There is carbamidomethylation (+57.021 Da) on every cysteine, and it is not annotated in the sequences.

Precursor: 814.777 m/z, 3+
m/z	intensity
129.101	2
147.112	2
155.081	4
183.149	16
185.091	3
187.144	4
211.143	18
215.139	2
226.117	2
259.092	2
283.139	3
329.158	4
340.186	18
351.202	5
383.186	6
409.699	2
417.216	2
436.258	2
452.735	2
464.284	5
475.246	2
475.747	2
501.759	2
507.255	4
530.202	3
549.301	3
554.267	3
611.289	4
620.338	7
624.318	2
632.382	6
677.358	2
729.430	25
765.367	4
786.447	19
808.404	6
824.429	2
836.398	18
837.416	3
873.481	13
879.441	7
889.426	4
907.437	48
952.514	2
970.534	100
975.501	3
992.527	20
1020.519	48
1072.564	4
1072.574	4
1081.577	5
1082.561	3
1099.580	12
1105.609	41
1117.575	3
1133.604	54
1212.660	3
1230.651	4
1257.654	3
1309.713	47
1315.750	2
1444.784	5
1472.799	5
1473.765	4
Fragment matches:
- y1 +K, 147.112
- y3 +GF, 351.202
- y4 +L, 464.284
- y6 +PA, 632.382
- y7 +P, 729.430
- y8 +G, 786.447
- y9 +S, 873.481
- y10 +P, 970.534
- y11 +E, 1099.580
- y12 +L, 1212.660
- y13 +P, 1309.713
- b3 +GRD, 329.158
- b6 +PGA, 554.267
- b7 +G, 611.289
- b9 +PG, 765.367
- b9^2, 383.186
- b10 +A, 836.398
- b11 +A, 907.437
- b12 +L, 1020.519
- b13 +L, 1133.604
- b14 +P, 1230.651
- b16 +LE, 1472.799
- y1-H2O, 129.101
- y10-H2O, 952.514
- y11-H2O, 1081.577
- y11-NH3, 1082.561
- b10-H2O^2, 409.699
- b11-H2O, 889.426
- b12-H2O^2, 501.759
- a10, 808.404
- a11, 879.441
- a12, 992.527
- a13, 1105.609
- a16, 1444.784
- internal PG, 155.081
- internal LP-CO, 183.149
- internal PS, 185.091
- internal LP, 211.143
- internal PGA, 226.117
- internal PGAG, 283.139
- internal PLE, 340.186
- internal PPALG, 436.258
- internal PSGPPA, 507.255
ID: GRDPGAGPGAALLPLEPSGPPALGFK, 99%
PTMs: none
Molecular formula: C111H176N30O32
Calculated monoisotopic mass: 2441.3067 Da
Share of listed intensity explained: 90%
Backbone bonds with an ion: 18 of 25
Precursor neutral mass: 2441.309 Da
Stretches of unproven order: G1-D3, P4-A6, P8-G9, P21-A22, G24-F25

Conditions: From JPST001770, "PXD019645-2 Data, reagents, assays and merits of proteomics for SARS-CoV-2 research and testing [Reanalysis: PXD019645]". Peptides were generated by digestion with trypsin. Instrument | Orbitrap Fusion Lumos.